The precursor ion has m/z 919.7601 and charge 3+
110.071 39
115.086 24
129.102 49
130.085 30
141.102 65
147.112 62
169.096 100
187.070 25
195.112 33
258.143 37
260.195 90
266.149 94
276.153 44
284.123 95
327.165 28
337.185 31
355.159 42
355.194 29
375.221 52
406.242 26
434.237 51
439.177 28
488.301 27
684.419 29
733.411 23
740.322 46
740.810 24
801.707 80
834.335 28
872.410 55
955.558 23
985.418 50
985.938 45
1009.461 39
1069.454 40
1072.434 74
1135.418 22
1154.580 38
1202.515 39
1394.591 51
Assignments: y1 = 147.112, y2 = 260.195, y3 = 375.221, y4 = 488.301, b2 = 187.070, b3 = 284.123, b4 = 355.159, y1-18 = 129.102, y1-17 = 130.085, a4 = 327.165, PAP internal = 266.149, APPA internal = 337.185, PAPPA internal = 434.237, PPED internal = 439.177, H immonium = 110.071
Peptide call: GEPAPPAPAPPEDHPDEEMGFTIDIK - highly likely
Calculated monoisotopic mass: 2756.2640 Da; Mass error: -2.0 ppm; Intensity explained: 41%; Cleavages seen: 7 of 25; Observed mass: 2756.258 Da; Residues the ladder does not order: G1-E2, P5-T22

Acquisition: Species of origin: Homo sapiens. Recorded for this sample: clinical group: histologically normal; time: adult; material: ovary; extract: basic reversed-phase peptide fractionation; method: basic reversed-phase fractionation, LTQ Orbitrap Elite; fraction: 24. The data were collected using HCD fragmentation.